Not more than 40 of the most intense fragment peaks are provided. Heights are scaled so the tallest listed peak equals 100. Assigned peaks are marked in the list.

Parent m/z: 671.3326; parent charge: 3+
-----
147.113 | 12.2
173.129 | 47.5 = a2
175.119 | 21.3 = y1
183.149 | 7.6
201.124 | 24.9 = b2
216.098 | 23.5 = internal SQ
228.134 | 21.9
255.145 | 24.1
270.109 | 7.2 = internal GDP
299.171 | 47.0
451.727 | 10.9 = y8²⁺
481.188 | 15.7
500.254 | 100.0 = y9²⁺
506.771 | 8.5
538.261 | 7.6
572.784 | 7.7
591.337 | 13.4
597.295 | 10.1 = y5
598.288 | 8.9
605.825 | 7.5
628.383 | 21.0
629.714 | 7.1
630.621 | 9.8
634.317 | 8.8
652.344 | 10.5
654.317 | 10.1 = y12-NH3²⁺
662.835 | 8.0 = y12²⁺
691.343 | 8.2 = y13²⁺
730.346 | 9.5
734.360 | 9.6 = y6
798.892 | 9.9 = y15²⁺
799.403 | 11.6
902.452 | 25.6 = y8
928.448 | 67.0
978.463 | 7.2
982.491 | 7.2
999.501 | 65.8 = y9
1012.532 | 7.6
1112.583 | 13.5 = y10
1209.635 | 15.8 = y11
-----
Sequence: SLSQSQGDPLPPAHTGTYR (very strong)
Elemental formula: C86H134N26O30 | Mass error: +0.0 ppm | Intensity explained: 54% | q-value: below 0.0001 | Protein's organism: Homo sapiens

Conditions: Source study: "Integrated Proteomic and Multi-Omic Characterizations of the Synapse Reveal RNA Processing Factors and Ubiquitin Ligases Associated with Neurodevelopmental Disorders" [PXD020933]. The study covers Homo sapiens and Mus musculus. PSD fractionation (sucrose/Triton/deoxycholate) or antibody immunoprecipitation from cortex lysate; SDS-PAGE, gel slices trypsin-digested, peptides extracted, stage-tip desalting; nanoLC (EASY-nLC1200) on Q Exactive Plus Orbitrap. The sample: strain: hiPSC-derived induced neurons; material: induced neurons; time: 3 weeks; extract: postsynaptic density fraction. enzyme=trypsin. Ion dissociation was performed by HCD.